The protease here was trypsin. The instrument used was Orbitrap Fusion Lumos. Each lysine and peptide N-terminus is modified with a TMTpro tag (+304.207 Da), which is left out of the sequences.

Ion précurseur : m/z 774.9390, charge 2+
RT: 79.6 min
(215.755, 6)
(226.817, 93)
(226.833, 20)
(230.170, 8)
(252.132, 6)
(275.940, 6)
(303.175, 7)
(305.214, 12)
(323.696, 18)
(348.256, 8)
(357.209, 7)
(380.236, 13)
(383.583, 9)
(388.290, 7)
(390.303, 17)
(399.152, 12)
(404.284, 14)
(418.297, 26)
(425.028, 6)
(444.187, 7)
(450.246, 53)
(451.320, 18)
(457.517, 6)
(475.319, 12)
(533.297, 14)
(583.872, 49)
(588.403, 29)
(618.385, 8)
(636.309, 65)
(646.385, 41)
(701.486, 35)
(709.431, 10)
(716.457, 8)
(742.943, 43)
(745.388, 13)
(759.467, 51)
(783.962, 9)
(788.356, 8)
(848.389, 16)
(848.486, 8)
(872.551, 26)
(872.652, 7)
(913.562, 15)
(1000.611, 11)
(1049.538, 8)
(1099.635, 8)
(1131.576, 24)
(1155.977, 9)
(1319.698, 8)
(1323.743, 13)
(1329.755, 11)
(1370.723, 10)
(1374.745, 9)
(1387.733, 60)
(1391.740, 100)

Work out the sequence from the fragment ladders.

Precursor: m/z 774.9390; charge: 2+; neutral mass: 1547.863 Da.

y ladder, read from the C-terminal end, beginning with water plus a proton (19.018):
y2 303.175: +284.157 = a gap that could be Q + R
y3 450.246: +147.071 = F
y(n) 636.309: +186.063 = a gap that could be W, or A + D, or E + G
y(n) 848.389: +212.080 = a gap that could be D + P
y(n) 1131.576: +283.187 = an open gap
Difference between MH+ and the last y ion: 417.29 = L/I with the terminal +304.21

In the b series, reading runs from the N-terminus and begins at a proton (1.007):
b1 418.297: +417.290 = L/I with the terminal +304.21
b2 475.319: +57.022 = G
b3 588.403: +113.084 = L/I
b4 701.486: +113.083 = L/I
b6 913.562: +212.076 = a gap that could be D + P
b(n) 1099.635: +186.073 = a gap that could be W, or A + D, or E + G
b(n) 1374.745: +275.110 = a gap that could be F + Q, or M(+15.99) + Q
Gap between the last b ion and the whole peptide (MH+, less water): 156.12 = R

The complement of y 303.175 lies 128.04 from b 1374.745: Q

These steps get as far as LGLL[212.076][186.073]FQR, leaving the gaps open. L stands for leucine or isoleucine, which have the same mass.

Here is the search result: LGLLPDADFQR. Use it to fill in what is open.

212.076 = PD (calculated 212.080)
186.073 = AD (calculated 186.064)
Total: 1547.863 Da calculated, 1547.863 Da from the precursor.

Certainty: 99%
Matched peaks: {"303.175": "y2", "305.214": "intact tag", "390.303": "a1", "399.152": "internal PDAD", "418.297": "b1", "450.246": "y3", "475.319": "b2", "588.403": "b3", "636.309": "y5", "701.486": "b4", "848.389": "y7", "913.562": "b6", "1099.635": "b8", "1131.576": "y10", "1374.745": "b10"}